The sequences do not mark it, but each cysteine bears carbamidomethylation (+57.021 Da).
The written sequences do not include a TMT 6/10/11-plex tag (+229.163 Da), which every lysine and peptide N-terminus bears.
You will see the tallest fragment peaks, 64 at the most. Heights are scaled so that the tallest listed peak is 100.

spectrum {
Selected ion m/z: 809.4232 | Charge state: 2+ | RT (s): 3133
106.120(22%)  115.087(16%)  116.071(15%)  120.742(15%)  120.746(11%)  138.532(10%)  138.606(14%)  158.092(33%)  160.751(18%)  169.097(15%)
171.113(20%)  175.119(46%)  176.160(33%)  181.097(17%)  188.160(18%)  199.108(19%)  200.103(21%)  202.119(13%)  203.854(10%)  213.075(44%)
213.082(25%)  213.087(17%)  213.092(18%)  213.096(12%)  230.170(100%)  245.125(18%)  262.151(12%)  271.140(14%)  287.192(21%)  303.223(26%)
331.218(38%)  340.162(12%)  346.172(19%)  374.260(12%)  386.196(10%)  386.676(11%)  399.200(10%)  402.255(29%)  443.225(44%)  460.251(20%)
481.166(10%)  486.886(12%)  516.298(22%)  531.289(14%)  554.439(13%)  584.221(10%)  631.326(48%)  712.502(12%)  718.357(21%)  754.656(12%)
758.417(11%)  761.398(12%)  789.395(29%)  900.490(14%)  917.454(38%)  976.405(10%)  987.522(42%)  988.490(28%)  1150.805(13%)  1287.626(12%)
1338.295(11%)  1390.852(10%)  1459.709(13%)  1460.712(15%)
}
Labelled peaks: 175.119: y1 +R | 262.151: y2 +S | 460.251: y4 +PT | 531.289: y5 +A | 758.417: y8 +GAV | 900.490: y10 +AA | 987.522: y11 +S | 1287.626: y14 +AND | 331.218: b1 +T | 402.255: b2 +A | 516.298: b3 +N | 631.326: b4 +D | 718.357: b5 +S | 789.395: b6 +A | 917.454: b8 +AG | 988.490: b9 +A | 158.092: y1-NH3 | 245.125: y2-NH3 | 346.172: y3-NH3 | 443.225: y4-NH3 | 303.223: a1 | 374.260: a2 | 761.398: a6 | 169.097: int. AP | 171.113: int. AV | 181.097: int. PT-H2O | 199.108: int. PT | 200.103: int. AAG | 271.140: int. AAGA | 230.170: intact tag
Peptide call: TANDSAAGAVAPTSR
Confidence: 0.99
Mods: only the fixed ones
Molecular formula: C63[13C]4H113N20[15N]O25
Calculated monoisotopic mass: 1616.8321 Da
Cleavages seen: 13 of 14
From protein: ENL/AF9-related, isoform B (ear, A0A0B4KG69)
Taxon: Drosophila melanogaster
Observed mass: 1616.832 Da
Order not fixed by the main ion series: P12-T13

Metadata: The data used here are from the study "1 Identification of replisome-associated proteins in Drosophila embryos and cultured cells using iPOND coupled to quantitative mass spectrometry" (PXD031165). Derived from Drosophila melanogaster. Conditions of this sample: material: whole embryos; time: 3-5 h after egg laying (post-MZT); extract: iPOND streptavidin pull-down of EdU-labelled nascent chromatin; multiplexed conditions: EdU pulse and thymidine chase replicates. Peptides were generated by digestion with trypsin. Fragment ions were generated by HCD.